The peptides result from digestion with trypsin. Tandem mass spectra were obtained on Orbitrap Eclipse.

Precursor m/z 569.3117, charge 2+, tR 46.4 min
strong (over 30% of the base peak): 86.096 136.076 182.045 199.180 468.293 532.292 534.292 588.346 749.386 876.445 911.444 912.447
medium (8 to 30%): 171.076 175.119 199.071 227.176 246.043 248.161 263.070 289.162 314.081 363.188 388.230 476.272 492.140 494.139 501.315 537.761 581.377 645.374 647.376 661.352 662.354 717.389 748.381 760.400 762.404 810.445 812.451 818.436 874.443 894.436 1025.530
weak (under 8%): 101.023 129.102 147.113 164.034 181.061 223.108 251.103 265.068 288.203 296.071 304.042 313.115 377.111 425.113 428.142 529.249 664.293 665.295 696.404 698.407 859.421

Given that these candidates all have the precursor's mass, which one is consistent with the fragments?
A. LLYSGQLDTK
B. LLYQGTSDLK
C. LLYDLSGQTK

A: LLYSGQLDTK. The matched b and y ions number 10 for A, 4 for B and 6 for C.

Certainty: 0.99
Matched peaks: y(1) = 147.113; y(2) = 248.161; y(3) = 363.188; y(4) = 476.272; y(6) = 661.352; y(7) = 748.381; y(8) = 911.444; b(2) = 227.176; b(5) = 534.292; b(6) = 662.354; y(1)-H2O = 129.102; a(2) = 199.180; immonium L/I = 86.096; immonium Y = 136.076
Probable second peptide in the scan: DM(ox)NDLPM(ox)LR [z=2] - y(1) = 175.119; b(2) = 263.070; y(2) = 288.203; b(3) = 377.111; b(4) = 492.140; y(4) = 532.292; y(5) = 645.374; y(6) = 760.400; y(7) = 874.443